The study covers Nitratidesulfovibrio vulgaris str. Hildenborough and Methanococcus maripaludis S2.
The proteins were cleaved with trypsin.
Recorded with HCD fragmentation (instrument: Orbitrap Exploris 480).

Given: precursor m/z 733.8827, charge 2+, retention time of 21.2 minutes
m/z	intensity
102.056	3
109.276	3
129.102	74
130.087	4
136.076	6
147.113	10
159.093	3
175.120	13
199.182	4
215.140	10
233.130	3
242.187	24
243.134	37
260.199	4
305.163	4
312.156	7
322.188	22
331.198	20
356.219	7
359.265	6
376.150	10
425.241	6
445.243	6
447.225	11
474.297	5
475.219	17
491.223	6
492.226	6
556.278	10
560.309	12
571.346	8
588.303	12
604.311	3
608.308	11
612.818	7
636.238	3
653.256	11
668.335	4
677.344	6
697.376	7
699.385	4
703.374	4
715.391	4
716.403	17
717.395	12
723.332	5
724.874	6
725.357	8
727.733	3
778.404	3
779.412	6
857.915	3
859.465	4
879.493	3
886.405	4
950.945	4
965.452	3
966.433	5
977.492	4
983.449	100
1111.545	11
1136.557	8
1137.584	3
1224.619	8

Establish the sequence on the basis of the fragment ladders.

The precursor ion at m/z 733.8827 carries charge 2+, so its neutral mass is 1465.751 Da.

With water plus a proton (19.018) as the starting point, the y ladder from the C-terminus reads:
y1 147.113: +128.095 = K
y3 331.198: +184.085 = a gap (could be P + S, in either order)
y4 445.243: +114.045 = N
y5 608.308: +163.065 = Y
y6 723.332: +115.024 = D
y7 886.405: +163.073 = Y
y8 983.449: +97.044 = P
y9 1111.545: +128.096 = K
y10 1224.619: +113.074 = L/I
Last y -> MH+ (whole peptide): 242.14 = a gap (could be E + L/I, or K + N, in either order)

b-ion series, N-terminus onward, starting at 1.007 (a proton):
b2 243.134: +242.127 = a gap (could be E + L/I, or K + N, in either order)
b3 356.219: +113.085 = L/I
b(n) 859.465: +503.246 = a gap, left open
b(n) 1136.557: +277.092 = a gap (could be N + Y, in either order)
Gap between the last b ion and the whole peptide (MH+, less water): 312.19 = a gap consistent with R + R

Combined: {242.127}LKPYDYN{184.085}K. These steps give only the mass of each gap. Mass does not tell L from I, so L stands for either.

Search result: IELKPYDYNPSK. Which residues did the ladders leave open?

Gap 242.127 -> IE (242.127)
Gap 184.085 -> PS (184.085)
The whole peptide comes to 1465.745 Da, against 1465.751 measured.

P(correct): 99%
Peaks accounted for: 983.449: y8, 129.102: y1-H2O, 243.134: b2, 242.187: int(LK), 331.198: y3, 1111.545: y9, 653.256: int(PYDYN), 608.308: y5, 376.150: int(PYD), 556.278: y9++, 215.140: a2, 147.113: y1, 1224.619: y10, 1136.557: b9, 725.357: parent-NH3++, 356.219: b3, 612.818: y10++, 492.226: y8++, 136.076: imm(Y), 724.874: parent-H2O++, 677.344: y11++, 445.243: y4, 723.332: y6, 966.433: y8-NH3, 859.465: b7, 130.087: y1-NH3, 668.335: y11-H2O++, 886.405: y7, 604.311: y10-NH3++, 102.056: imm(E), 965.452: y8-H2O